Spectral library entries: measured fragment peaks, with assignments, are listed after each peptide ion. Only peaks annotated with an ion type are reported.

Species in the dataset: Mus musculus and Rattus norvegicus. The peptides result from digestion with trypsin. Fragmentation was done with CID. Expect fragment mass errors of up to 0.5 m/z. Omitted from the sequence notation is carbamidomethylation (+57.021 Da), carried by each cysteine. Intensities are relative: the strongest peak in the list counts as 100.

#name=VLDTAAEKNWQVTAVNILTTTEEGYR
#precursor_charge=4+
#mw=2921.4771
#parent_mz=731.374
328.12|27 [b3] 395.28|17 [y3] 524.28|27 [y4] 571.35|13 [b6] 653.28|36 [y5] 754.41|40 [y6] 764.47|19 [b14^2+] 855.39|51 [y7]
856.32|9 [y7 13C] 871.20|55 [b16^2+] 898.27|57 [y16^2+] 927.66|100 [b17^2+] 956.45|51 [y8] 957.51|16 [y8 13C] 1069.55|12 [y9]
END
P(correct): 0.99

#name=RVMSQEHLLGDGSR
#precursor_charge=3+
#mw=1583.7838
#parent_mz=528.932
175.09|3 [y1] 319.14|22 [y3] 387.26|2 [b3] 427.86|7 [y8^2+] 434.80|100 [b7^2+] 477.14|10 [y13^3+] 491.28|68 [y5 or b8^2+] 548.00|10 [b9^2+]
602.24|9 [b5] 603.26|3 [b5 13C] 604.28|57 [y6] 605.26|17 [y6 13C] 634.03|24 [b11^2+] 717.35|25 [y7] 718.35|10 [y7 13C] 731.36|26 [b6]
732.34|10 [b6 13C] 868.44|7 [b7] 869.45|4 [b7 13C]
END
P(correct): 0.99

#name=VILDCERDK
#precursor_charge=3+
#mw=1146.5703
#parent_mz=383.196
185.08|10 [a2] 213.09|5 [b2] 354.06|4 [y5^2+] 411.69|2 [y6^2+] 468.19|100 [y7^2+] 524.71|12 [y8^2+]
END
P(correct): 0.98

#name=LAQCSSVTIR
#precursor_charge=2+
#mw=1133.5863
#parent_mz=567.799
389.33|63 [y3] 475.72|85 [y8^2+] 488.40|38 [y4] 543.26|32 [b5-NH3] 575.39|41 [y5] 662.41|78 [y6] 746.47|23 [b7] 822.53|100 [y7]
END
P(correct): 0.99